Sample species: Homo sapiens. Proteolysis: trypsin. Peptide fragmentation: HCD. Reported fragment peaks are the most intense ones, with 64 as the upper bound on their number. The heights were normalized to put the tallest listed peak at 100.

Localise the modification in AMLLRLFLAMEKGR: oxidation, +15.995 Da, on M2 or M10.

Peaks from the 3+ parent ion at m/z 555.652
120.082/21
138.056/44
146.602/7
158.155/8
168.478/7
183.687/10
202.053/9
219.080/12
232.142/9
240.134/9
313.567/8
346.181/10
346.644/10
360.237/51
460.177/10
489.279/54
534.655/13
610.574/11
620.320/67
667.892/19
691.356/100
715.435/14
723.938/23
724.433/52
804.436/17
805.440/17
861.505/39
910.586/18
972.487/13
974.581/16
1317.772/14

Ion(s) y(5) at 620.320, y(6) at 691.356 and b(7) at 861.505: match for M2, no match for M10. site: M2 | peptide: AM(+15.99)LLRLFLAMEKGR.

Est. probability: 0.99
Identified fragments: 120.082: Imm-F, 219.080: b(2), 232.142: y(2), 346.181: y(6)^2+, 360.237: y(3), 489.279: y(4), 620.320: y(5), 691.356: y(6), 723.938: y(12)^2+, 804.436: y(7), 805.440: y(7) iso1, 861.505: b(7), 910.586: b(8)-CH4SO, 974.581: b(8)